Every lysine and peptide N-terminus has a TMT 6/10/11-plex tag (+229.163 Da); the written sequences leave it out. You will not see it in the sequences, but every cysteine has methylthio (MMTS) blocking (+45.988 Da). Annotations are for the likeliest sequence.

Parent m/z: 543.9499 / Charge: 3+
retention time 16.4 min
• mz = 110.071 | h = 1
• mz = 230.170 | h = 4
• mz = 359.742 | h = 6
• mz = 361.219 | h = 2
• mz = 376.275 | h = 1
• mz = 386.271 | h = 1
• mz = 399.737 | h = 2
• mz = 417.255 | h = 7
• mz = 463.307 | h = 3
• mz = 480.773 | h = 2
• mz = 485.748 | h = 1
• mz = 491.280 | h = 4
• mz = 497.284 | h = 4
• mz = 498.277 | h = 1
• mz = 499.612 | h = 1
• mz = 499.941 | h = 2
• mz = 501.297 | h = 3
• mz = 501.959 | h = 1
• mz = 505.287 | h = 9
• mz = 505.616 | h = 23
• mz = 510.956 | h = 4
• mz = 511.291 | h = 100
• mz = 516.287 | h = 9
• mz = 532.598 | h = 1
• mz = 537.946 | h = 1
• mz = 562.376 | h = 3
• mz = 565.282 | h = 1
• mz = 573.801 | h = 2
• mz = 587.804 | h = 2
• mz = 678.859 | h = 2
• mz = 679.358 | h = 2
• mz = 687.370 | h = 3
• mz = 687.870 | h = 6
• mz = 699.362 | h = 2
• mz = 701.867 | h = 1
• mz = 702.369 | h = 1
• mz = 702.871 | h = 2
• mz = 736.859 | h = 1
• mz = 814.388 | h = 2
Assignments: y1 +K = 376.275 | y2 +S = 463.307 | y3 +V = 562.376 | y4++ +R = 359.742 | y5++ +D = 417.255 | b1 +R = 386.271 | b2 +D = 501.297 | y7-H3PO4++ = 516.287 | y8-H3PO4++ = 573.801 | b4-H3PO4 = 699.362 | b5-H3PO4 = 814.388 | b6-H3PO4++ = 485.748 | precursor-H3PO4+++ = 511.291 | precursor-H2O+++ = 537.946 | tag ion = 230.170
Possible peptides:
  RDS(+79.97)EDRVSK (prob. 0.99)
Modified residues: phosphorylation on S3
Theoretical neutral mass: 1628.8289 Da
From protein: Consortin (Cnst, Q8CBC4)
Position in protein: 520-528
Observed mass: 1628.828 Da

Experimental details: The sample material stems from Mus musculus. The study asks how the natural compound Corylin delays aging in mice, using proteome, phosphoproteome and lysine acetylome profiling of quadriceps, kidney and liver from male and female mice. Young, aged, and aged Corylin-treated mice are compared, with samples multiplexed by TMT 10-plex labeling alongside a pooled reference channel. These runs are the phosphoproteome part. The sample: strain: C57BL/6J; material: quadriceps muscle; extract: TiO2 phosphopeptide enrichment (acetyl-lysine flow-through); sex: female; mixed groups: young, aged, aged + Corylin, pooled reference. Protease for the digest: trypsin. Instrument for these spectra: Orbitrap Fusion Lumos.